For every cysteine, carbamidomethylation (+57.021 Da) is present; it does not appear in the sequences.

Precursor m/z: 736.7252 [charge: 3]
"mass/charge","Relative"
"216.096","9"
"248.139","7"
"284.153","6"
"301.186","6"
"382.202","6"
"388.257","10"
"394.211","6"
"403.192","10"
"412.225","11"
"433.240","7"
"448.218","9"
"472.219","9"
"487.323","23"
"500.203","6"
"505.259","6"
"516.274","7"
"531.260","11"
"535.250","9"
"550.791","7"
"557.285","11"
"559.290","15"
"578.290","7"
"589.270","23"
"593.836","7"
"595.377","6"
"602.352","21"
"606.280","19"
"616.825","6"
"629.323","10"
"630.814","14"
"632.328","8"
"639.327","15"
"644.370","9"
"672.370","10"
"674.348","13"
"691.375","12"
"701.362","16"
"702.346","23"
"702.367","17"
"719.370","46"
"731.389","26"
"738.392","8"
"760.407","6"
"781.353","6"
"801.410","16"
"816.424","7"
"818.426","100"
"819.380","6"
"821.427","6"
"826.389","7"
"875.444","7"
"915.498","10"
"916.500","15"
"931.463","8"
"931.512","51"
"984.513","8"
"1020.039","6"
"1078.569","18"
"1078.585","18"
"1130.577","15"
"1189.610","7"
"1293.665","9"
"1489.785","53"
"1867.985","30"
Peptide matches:
  LASYNGIPVSQFLSEDVLQK, probability 0.99
Modified residues: none
Molecular formula: C100H158N24O32
Theoretical neutral mass: 2207.1474 Da
Backbone bonds with an ion: 11 of 19
Taxon: Flavobacterium johnsoniae
Stretches of unproven order: L1-G6, S10-Q11, L18-K20
Ions assigned:
int. SQ	216.096
y3	388.257
int. YNGI	448.218
y4	487.323
b5-H2O	531.260
int. PVSQF	559.290
a6	578.290
b6-NH3	589.270
y5	602.352
b6	606.280
int. PVSQFL	672.370
a7	691.375
b7-H2O	701.362
b7-NH3	702.346
b7	719.370
y6	731.389
y7-NH3	801.410
b8	816.424
y7	818.426
b9	915.498
y8	931.512
b10-H2O	984.513
y9	1078.585
b11	1130.577
y10-NH3	1189.610
y11	1293.665
y13	1489.785

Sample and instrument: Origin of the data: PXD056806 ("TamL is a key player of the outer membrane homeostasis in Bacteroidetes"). This one is from Flavobacterium johnsoniae. Protease: trypsin. The peptides were measured on timsTOF Pro.